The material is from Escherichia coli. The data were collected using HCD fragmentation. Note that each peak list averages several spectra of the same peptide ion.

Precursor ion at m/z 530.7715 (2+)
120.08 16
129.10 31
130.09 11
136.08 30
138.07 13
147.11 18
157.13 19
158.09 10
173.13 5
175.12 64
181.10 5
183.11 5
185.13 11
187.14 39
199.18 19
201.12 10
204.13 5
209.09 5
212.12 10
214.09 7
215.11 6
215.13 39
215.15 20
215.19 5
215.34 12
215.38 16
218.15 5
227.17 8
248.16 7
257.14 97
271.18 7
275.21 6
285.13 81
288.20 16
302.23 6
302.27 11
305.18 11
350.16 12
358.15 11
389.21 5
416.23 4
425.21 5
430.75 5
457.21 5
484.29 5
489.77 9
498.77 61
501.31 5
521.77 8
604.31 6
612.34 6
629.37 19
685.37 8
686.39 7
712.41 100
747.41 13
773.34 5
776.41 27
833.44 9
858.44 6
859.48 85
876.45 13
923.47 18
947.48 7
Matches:
#1 HFM(+15.99)QNVLR, almost certain, 99%
Mods: oxidation on M3; Calculated mass: 1059.5284 Da; Share of listed intensity explained: 55%; Cleavages seen: 6 of 7; Residues the ladder does not order: N5-V6
Peaks accounted for:
y1	175.12
y2	288.20
y4	501.31
y5	629.37
y6	776.41
y7	923.47
b2	285.13
b6	773.34
y1-NH3	158.09
y2-NH3	271.18
y4-NH3	484.29
y5-NH3	612.34
y6-CH4SO	712.41
y7-CH4SO	859.48
a2	257.14
prec-CH4SO++	498.77
prec-H2O++	521.77
immonium F	120.08